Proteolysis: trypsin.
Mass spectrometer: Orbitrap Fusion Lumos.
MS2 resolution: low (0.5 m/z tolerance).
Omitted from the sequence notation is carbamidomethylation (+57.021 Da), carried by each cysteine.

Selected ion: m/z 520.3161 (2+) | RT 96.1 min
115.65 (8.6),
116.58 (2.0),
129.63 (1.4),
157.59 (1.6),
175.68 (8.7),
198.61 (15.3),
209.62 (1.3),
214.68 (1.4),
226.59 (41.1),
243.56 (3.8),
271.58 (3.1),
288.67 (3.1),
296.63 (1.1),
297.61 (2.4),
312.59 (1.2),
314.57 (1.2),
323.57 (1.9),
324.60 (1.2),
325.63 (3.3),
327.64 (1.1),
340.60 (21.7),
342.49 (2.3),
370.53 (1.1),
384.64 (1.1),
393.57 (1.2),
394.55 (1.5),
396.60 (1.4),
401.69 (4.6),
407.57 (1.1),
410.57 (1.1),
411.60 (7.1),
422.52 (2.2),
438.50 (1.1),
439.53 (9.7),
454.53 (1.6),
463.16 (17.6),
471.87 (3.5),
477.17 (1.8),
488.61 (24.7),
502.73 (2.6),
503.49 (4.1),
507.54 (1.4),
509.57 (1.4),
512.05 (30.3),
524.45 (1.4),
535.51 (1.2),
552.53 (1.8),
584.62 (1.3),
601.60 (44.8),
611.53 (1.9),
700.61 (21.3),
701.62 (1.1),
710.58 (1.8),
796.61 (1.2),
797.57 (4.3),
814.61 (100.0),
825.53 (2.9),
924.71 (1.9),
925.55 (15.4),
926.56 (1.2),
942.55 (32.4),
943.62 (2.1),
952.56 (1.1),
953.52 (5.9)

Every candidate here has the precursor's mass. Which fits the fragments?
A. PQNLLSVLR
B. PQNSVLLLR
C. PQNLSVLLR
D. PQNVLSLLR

PQNVLSLLR, option D.

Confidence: 0.99
Ion assignments: 288.67 (y2), 401.69 (y3), 488.61 (y4), 601.60 (y5), 700.61 (y6), 814.61 (y7), 942.55 (y8), 226.59 (b2), 340.60 (b3), 439.53 (b4), 271.58 (y2-NH3), 463.16 (y8-H2O^2+), 422.52 (b4-NH3), 198.61 (a2), 411.60 (a4), 701.62 (y6 isotope), 943.62 (y8 isotope)